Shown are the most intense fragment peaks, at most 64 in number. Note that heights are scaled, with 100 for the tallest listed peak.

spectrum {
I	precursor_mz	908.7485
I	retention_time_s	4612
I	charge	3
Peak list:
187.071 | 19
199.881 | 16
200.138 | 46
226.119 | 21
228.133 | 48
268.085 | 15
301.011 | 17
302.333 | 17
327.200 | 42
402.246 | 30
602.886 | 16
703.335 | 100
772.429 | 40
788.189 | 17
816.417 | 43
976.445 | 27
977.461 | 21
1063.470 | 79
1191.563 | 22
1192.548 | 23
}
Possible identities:
#1 NLVSGIGQSC[+57.0215]FGGANAQSC[+57.0215]LGEDNLR: 90%
Formula: C110H178N36O41S2 | Matched intensity: 66% | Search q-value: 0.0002 | Taxon: Nitrospira moscoviensis | Residues the ladder does not order: N1-L2, S4-Q17, G21-D23, N24-R26
Assignments: [(187.071, "int. GE"), (200.138, "a2+"), (228.133, "b2+"), (327.200, "b3+"), (402.246, "y3+"), (703.335, "y6+"), (816.417, "y7+"), (976.445, "y8+"), (1063.470, "y9+")]

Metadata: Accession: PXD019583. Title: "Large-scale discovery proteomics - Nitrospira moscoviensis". This one is from Nitrospira moscoviensis. Proteins were cut into peptides with trypsin. Measured on Q Exactive.